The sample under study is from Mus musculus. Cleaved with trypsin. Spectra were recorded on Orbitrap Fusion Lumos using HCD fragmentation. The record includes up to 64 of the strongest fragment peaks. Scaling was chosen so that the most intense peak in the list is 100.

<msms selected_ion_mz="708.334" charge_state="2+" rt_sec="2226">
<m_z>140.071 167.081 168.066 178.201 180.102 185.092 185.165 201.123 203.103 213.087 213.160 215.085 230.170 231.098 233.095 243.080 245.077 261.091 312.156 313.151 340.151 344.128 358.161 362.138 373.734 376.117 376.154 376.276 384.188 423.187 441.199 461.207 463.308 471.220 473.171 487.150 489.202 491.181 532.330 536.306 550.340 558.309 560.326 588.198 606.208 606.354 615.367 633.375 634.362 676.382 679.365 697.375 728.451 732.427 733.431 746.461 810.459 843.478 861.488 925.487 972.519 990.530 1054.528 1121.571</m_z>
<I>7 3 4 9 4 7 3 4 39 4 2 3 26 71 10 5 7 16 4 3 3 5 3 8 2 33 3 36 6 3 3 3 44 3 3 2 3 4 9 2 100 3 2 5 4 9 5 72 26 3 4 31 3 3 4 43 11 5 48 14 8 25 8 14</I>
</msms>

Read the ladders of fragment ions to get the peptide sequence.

The precursor, m/z 708.334 with charge state 2+, has neutral mass 1414.653 Da.

y series from the C-terminal end, starting value H2O + H+ (19.018):
y1 376.276: +357.258 = K(+229.16)
y2 463.308: +87.032 = S
y3 550.340: +87.032 = S
y4 697.375: +147.035 = M(+15.99)
y5 810.459: +113.084 = L/I
y6 925.487: +115.028 = D
y7 1054.528: +129.041 = E
From: last y ion; to: whole peptide (MH+); difference: 361.13 = a stretch that the mass alone does not identify

The b series is read from the N-terminus and starts from a proton (1.007):
b2 231.098: +230.091 = possibly E + T, or M + V (order not shown)
b3 362.138: +131.040 = M
b4 491.181: +129.043 = E
b5 606.208: +115.027 = D

These steps get as far as <gap 230.091>MEDLM(ox)SSK(tmt), leaving the gaps open. L is written for L/I.

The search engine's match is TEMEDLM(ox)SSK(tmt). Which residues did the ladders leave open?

The gap of 230.091 is TE, calculated 230.090.
The whole peptide comes to 1414.652 Da, against 1414.653 measured.

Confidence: 0.99
Matched peaks:
203.10	a2
213.09	b2-H2O
230.17	intact tag
231.10	b2
233.10	internal-EM-CO
243.08	internal-EM-H2O
245.08	internal-ED
261.09	internal-EM
340.15	internal-EDL-H2O
344.13	b3-H2O
358.16	internal-EDL
362.14	b3
376.12	internal-MED
376.15	internal-DLM(ox)
376.28	y1
463.31	y2
473.17	b4-H2O
489.20	internal-MEDL
491.18	b4
532.33	y3-H2O
550.34	y3
588.20	b5-H2O
606.21	b5
633.38	y4-CH4SO
679.37	y4-H2O
697.38	y4
746.46	y5-CH4SO
810.46	y5
861.49	y6-CH4SO
925.49	y6
990.53	y7-CH4SO
1054.53	y7
1121.57	y8-CH4SO